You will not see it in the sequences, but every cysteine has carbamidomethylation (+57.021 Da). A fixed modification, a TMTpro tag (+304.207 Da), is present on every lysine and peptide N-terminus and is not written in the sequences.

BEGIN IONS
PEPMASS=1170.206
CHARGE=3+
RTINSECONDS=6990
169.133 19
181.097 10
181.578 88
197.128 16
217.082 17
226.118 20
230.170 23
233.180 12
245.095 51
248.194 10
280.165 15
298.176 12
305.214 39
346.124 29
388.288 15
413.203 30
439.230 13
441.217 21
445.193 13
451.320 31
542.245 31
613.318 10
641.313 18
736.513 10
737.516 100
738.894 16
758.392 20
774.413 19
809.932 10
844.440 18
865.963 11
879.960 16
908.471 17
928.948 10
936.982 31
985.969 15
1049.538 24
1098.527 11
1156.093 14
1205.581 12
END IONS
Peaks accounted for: 758.392 -> y7; 737.516 -> b1; 1098.527 -> y10-H2O; 738.894 -> b8-H3PO4^2; 774.413 -> b9-H3PO4^2; 809.932 -> b10-H3PO4^2; 928.948 -> b12-H3PO4^2; 985.969 -> b14-H3PO4^2; 280.165 -> int PVT-H2O; 298.176 -> int PVT; 346.124 -> int TDE; 413.203 -> int PVTD; 439.230 -> int PQVN; 441.217 -> int PM(ox)PV; 445.193 -> int VTDE; 542.245 -> int PVTDE; 641.313 -> int PVTDEV; 305.214 -> tag ion
Peptide call: KPS(ph)EGEEEAAS(ph)AGGPQVNPM(ox)PVTDEVV
How sure: good, 90%
Modifications: phosphorylation on S3, phosphorylation on S11 and oxidation on M20
Theoretical neutral mass: 3507.6015 Da
Bond coverage: 2 of 26
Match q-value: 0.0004
Protein's organism: Mus musculus

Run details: Species: Mus musculus. The sample: material: bone marrow-derived macrophages. The sample was digested using trypsin. MS2 spectra: HCD, acquired on Orbitrap Eclipse.